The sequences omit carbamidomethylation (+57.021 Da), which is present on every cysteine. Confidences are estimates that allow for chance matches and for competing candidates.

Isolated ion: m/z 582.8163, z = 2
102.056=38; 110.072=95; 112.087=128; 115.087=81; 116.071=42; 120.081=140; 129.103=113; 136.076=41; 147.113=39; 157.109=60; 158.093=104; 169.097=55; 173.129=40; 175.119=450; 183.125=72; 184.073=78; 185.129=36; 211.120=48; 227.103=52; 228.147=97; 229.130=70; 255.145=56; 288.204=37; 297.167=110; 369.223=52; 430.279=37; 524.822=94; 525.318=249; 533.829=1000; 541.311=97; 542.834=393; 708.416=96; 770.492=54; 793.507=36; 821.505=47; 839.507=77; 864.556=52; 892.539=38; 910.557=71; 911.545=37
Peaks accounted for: 175.119 = y1 | 430.279 = y4 | 770.492 = y7 | 228.147 = b2 | 157.109 = y1-H2O | 158.093 = y1-NH3 | 229.130 = y2-NH3 | 839.507 = y8-H3PO4 | 910.557 = y9-H3PO4 | 211.120 = b2-NH3 | 297.167 = b3-H3PO4 | 708.416 = b7-H3PO4 | 821.505 = b8-H3PO4 | 892.539 = b9-H3PO4 | 533.829 = precursor-H3PO4^2+ | 185.129 = int(LA) | 112.087 = imm(R-NH3)
Shortlist:
#1 RAS(+79.97)QVLALAR, probability 99%
Mods: phosphorylation on S3; Elemental formula: C46H86N17O16P; Monoisotopic mass: 1163.6176 Da; Precursor mass error: +0.4 ppm; Intensity explained: 56%; Bond coverage: 4 of 9; Species: Neurospora crassa

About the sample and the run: The origin of the sample is Neurospora crassa. The digesting enzyme was trypsin. The instrument in this experiment was Q Exactive.